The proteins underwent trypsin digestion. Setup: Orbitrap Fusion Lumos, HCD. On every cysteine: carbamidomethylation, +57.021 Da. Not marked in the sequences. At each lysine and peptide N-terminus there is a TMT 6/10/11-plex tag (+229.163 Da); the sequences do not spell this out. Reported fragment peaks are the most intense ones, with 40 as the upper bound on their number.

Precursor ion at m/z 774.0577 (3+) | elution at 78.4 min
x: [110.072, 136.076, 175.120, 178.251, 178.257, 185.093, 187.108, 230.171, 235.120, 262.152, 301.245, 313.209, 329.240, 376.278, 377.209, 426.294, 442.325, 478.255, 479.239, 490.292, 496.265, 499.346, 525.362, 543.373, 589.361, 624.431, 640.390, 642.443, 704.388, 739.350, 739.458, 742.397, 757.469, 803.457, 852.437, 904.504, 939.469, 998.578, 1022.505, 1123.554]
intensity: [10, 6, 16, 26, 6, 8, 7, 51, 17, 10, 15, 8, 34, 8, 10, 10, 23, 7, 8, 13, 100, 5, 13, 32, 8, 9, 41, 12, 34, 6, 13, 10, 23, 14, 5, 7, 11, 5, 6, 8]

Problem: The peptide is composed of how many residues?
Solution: Length: 19 residues.

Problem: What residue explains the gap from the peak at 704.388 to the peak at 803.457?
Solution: The spacing of 99.069 matches valine (V), whose residue mass is 99.068.

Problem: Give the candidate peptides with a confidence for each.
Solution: M[+15.9949]LVDVTTGATM[+15.9949]SLQDPHSR
Conf.: almost certain, 99%
Not ruled out: -

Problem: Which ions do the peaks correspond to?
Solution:
m/z 175.120: y1 +R
m/z 262.152: y2 +S
m/z 496.265: y4 +PH
m/z 739.350: y6 +QD
m/z 852.437: y7 +L
m/z 939.469: y8 +S
m/z 377.209: b1 +M[+15.9949]
m/z 490.292: b2 +L
m/z 589.361: b3 +V
m/z 704.388: b4 +D
m/z 803.457: b5 +V
m/z 904.504: b6 +T
m/z 478.255: y4-18
m/z 479.239: y4-17
m/z 1022.505: y9-64
m/z 1123.554: y10-64
m/z 426.294: b2-64
m/z 525.362: b3-64
m/z 640.390: b4-64
m/z 739.458: b5-64
m/z 998.578: b8-64
m/z 110.072: Imm-H
m/z 230.171: whole tag

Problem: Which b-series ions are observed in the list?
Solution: b1, b2, b3, b4, b5 and b6.

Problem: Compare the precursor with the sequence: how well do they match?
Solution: Taking 774.0540 as the calculated m/z, the error equals +4.8 ppm.

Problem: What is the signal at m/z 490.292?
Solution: What appears at m/z 490.292 is b2, namely the first 2 residues (ML), charge 1+.